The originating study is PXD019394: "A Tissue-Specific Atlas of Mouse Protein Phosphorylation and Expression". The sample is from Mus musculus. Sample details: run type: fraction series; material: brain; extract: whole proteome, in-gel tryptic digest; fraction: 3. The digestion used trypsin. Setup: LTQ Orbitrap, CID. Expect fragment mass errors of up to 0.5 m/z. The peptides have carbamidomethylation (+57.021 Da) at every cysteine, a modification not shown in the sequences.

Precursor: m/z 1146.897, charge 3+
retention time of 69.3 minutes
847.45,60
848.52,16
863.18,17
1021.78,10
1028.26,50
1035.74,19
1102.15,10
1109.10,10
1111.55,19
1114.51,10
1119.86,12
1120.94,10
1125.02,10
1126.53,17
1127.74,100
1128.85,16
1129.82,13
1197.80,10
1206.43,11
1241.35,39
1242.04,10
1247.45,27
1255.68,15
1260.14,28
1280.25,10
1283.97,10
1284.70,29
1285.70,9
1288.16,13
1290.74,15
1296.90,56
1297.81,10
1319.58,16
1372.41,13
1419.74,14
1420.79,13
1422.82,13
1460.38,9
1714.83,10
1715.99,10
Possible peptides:
- AASAFFTYVSLNQEGKPM(+15.99)PVPQLVPETEDEK	0.90
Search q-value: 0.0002
Protein match: Cytosolic acyl coenzyme A thioester hydrolase (Acot7, Q91V12)
Residues: 326-356
Measured neutral mass: 3437.669 Da
Fragment assignments: 847.45 -> y7, 848.52 -> y7+i, 863.18 -> y15^2, 1028.26 -> b19^2, 1126.53 -> b21^2, 1197.80 -> y21^2, 1241.35 -> y22^2, 1247.45 -> b23^2, 1255.68 -> b12-NH3, 1284.70 -> y11, 1285.70 -> y11+i, 1290.74 -> y23^2, 1296.90 -> b24^2, 1372.41 -> y24^2, 1422.82 -> y25^2, 1460.38 -> b27^2, 1714.83 -> b16, 1715.99 -> b16+i